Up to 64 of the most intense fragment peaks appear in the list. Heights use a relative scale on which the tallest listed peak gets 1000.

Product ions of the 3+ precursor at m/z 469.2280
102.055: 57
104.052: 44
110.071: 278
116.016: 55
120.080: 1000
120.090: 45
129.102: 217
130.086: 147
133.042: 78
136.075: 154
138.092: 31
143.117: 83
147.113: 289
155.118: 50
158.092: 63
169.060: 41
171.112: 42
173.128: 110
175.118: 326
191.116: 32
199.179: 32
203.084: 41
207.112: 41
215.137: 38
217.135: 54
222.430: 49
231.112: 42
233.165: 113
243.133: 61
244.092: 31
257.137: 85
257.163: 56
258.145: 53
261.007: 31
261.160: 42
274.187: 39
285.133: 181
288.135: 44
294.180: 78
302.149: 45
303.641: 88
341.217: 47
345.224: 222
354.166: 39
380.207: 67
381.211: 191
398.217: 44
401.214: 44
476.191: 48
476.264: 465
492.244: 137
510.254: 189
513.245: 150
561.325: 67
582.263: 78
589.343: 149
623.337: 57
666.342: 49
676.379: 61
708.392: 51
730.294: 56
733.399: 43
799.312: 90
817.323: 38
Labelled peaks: 175.118: y1; 274.187: y2; 345.224: y3; 476.264: y4; 589.343: y5; 676.379: y6; 733.399: y7; 285.133: b2; 398.217: b3; 513.245: b4; 730.294: b6; 817.323: b7; 158.092: y1-NH3; 257.163: y2-NH3; 380.207: b3-H2O; 799.312: b7-H2O; 257.137: a2; 143.117: internal AV-CO; 171.112: internal AV; 203.084: internal MA; 233.165: internal FL-CO; 258.145: internal GSI; 261.160: internal FL; 104.052: imm M; 110.071: imm H; 120.080: imm F; 133.042: imm C(cam)
Best candidate: HFLDC[Carbamidomethyl]GSIMAVR
ID confidence: 99%
Mods: carbamidomethylation on C5
Molecular formula: C60H96N18O17S2
Theoretical neutral mass: 1404.6642 Da
Error: -1.5 ppm
Intensity explained: 58%
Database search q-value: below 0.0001
Species: Homo sapiens
Neutral mass: 1404.662 Da

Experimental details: The study covers Caenorhabditis elegans and Homo sapiens. Proteolysis was carried out with trypsin. The measurements used Q Exactive HF as the mass spectrometer and HCD for fragmentation.